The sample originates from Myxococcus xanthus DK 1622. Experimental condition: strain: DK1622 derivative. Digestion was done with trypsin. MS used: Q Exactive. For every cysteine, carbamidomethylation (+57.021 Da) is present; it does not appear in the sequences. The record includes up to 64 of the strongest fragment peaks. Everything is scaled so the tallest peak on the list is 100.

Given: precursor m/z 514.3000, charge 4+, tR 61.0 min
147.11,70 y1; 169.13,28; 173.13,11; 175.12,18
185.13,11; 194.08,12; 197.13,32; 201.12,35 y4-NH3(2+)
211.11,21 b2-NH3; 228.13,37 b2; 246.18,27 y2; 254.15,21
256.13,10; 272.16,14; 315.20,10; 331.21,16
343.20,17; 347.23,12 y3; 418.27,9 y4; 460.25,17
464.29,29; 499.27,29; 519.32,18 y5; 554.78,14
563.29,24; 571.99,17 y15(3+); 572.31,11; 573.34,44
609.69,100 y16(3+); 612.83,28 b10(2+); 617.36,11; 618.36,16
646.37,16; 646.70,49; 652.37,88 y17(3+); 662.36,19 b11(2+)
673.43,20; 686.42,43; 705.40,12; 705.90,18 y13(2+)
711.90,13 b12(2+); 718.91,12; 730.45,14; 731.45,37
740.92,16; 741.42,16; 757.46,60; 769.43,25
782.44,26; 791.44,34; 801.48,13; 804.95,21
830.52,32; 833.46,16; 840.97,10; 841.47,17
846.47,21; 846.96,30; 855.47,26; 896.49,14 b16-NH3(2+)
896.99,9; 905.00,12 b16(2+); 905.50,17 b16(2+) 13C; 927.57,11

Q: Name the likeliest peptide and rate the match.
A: VQLFRPDRPDVVITATVK (99%)
Probably co-isolated: ASIAILEGVR, 2+, precursor 514.81. Ions: y1 175.12, b3 272.16, y3 331.21, b4 343.20, y4 460.25, y5 573.34, y6 686.42, y7 757.46